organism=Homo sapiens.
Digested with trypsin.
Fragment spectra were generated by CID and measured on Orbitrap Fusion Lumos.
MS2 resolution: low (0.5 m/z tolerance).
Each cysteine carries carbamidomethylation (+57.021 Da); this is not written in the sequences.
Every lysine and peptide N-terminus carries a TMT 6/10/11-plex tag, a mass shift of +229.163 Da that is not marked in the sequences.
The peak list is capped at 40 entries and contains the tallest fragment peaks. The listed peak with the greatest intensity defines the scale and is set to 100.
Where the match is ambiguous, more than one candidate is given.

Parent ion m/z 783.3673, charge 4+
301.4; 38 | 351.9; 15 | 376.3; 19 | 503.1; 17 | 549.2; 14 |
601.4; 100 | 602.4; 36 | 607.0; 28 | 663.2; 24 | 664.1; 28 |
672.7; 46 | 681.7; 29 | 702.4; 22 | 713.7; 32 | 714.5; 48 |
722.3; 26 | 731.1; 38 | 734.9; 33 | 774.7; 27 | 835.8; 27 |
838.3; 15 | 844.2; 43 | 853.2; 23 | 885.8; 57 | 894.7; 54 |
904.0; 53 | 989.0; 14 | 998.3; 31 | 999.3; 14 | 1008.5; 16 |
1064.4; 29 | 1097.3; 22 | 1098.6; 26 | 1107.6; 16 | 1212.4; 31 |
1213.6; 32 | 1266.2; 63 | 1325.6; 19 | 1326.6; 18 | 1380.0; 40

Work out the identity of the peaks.
301.4 → y(3)^2
351.9 → y(4)^2
376.3 → y(1)
503.1 → y(7)^2
549.2 → b(7)^2
601.4 → y(3)
602.4 → y(3) M+1
663.2 → b(9)^2
681.7 → y(10)^2
702.4 → y(4)
731.1 → y(11)^2
835.8 → b(12)^2
853.2 → y(13)^2
885.8 → b(13)^2
998.3 → b(6)
999.3 → b(6) M+1
1008.5 → y(16)-18^2
1064.4 → b(16)^2
1097.3 → b(7)
1098.6 → b(17)-18^2
1107.6 → b(17)^2
1212.4 → b(8)
1325.6 → b(9)
1326.6 → b(9) M+1

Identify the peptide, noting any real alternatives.
LS(+79.97)DDEEVDITDEVDELSSQTPQK
Probability: 99%

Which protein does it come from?
Deubiquitinase MYSM1 (MYSM1, Q5VVJ2), residues 217 to 239.

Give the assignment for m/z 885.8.
Peak at m/z 885.8, assigned b(13)^2: the first 13 residues (LSDDEEVDITDEV), charge 2+.